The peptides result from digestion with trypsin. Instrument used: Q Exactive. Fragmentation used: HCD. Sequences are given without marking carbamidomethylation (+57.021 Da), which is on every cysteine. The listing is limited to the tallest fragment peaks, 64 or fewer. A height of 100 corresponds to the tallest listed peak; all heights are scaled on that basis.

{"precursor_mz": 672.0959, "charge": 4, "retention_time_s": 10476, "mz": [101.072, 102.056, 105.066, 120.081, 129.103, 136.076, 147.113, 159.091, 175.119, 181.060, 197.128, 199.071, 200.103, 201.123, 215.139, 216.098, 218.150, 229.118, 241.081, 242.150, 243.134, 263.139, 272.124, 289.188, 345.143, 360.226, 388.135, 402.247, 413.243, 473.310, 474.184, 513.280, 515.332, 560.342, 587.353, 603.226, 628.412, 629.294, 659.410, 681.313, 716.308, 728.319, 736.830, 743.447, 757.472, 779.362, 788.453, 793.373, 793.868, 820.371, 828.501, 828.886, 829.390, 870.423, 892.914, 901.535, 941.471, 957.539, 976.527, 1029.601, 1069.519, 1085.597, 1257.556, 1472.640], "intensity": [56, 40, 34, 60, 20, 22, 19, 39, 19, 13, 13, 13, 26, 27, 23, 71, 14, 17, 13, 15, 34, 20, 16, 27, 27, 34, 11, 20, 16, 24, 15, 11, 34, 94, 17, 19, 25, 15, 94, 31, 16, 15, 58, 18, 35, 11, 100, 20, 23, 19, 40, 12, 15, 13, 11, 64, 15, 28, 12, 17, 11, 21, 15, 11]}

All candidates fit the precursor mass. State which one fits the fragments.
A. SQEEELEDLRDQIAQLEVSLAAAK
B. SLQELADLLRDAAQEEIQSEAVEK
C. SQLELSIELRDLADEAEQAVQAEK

Option A: SQEEELEDLRDQIAQLEVSLAAAK. Matched b and y ions stand at 20 for A, 2 for B and 2 for C.

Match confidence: 99%
Peak annotations: y1 = 147.113, y2 = 218.150, y3 = 289.188, y4 = 360.226, y5 = 473.310, y6 = 560.342, y7 = 659.410, y8 = 788.453, y9 = 901.535, y10 = 1029.601, b2 = 216.098, b3 = 345.143, b4 = 474.184, b5 = 603.226, b6 = 716.308, b12 = 1472.640, b12++ = 736.830, b13++ = 793.373, b14++ = 828.886, b15++ = 892.914, y1-H2O = 129.103, y2-NH3 = 201.123, y18-H2O++ = 976.527, b2-NH3 = 199.071, b12-NH3++ = 728.319, b14-NH3++ = 820.371, internal AQ = 200.103, internal EL-CO = 215.139, internal DL = 229.118, internal QI = 242.150, internal EL = 243.134, internal EEE = 388.135, internal LRDQ = 513.280, imm Q = 101.072, imm E = 102.056, b13++ 13C = 793.868, b14++ 13C = 829.390